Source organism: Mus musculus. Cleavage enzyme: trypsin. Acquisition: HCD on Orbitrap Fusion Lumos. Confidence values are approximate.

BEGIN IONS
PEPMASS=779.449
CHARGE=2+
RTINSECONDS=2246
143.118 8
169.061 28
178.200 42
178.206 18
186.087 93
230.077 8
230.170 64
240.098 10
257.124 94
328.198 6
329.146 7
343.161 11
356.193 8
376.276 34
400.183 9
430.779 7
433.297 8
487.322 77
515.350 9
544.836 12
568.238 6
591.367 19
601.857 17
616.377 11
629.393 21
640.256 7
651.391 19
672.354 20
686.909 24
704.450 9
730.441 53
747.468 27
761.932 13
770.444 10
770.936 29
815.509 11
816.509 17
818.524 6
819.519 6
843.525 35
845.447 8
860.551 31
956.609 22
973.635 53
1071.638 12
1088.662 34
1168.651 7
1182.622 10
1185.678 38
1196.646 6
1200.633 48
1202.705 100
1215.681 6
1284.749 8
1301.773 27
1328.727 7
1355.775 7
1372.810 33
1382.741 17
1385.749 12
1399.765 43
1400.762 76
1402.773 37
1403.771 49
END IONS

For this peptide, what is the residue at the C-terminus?
K, lysine.

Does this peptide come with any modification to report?
Reportable modification: yes; a TMT 6/10/11-plex tag on K12.

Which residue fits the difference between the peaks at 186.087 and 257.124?
Gap of 71.037 observed, consistent with residue mass 71.037 for alanine (A).

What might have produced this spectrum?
{"GQAVNDLITNRK(+229.16)": "99%"}

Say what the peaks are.
1202.705 -> y8; 257.124 -> b3; 186.087 -> b2; 487.322 -> y6++; 230.170 -> whole tag; 730.441 -> y4-NH3; 973.635 -> y6; 1185.678 -> y8-NH3; 843.525 -> y5-NH3; 376.276 -> y1; 1088.662 -> y7; 1372.810 -> y10; 860.551 -> y5; 770.936 -> prec-NH3++; 169.061 -> b2-NH3; 1301.773 -> y9; 747.468 -> y4; 686.909 -> y10++; 956.609 -> y6-NH3; 629.393 -> y3-NH3; 651.391 -> y9++; 601.857 -> y8++; 544.836 -> y7++; 1071.638 -> y7-NH3; 343.161 -> NDL internal; 240.098 -> b3-NH3; 770.444 -> prec-H2O++; 1182.622 -> b11; 515.350 -> y2-NH3; 400.183 -> AVND internal; 230.077 -> ND internal; 1284.749 -> y9-NH3; 356.193 -> b4; 1355.775 -> y10-NH3; 329.146 -> VND internal; 328.198 -> a4; 568.238 -> b6-NH3

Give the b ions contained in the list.
b2, b3, b4 and b11.

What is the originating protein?
Carboxylesterase 1F (Ces1f, Q91WU0), residues 94 to 105.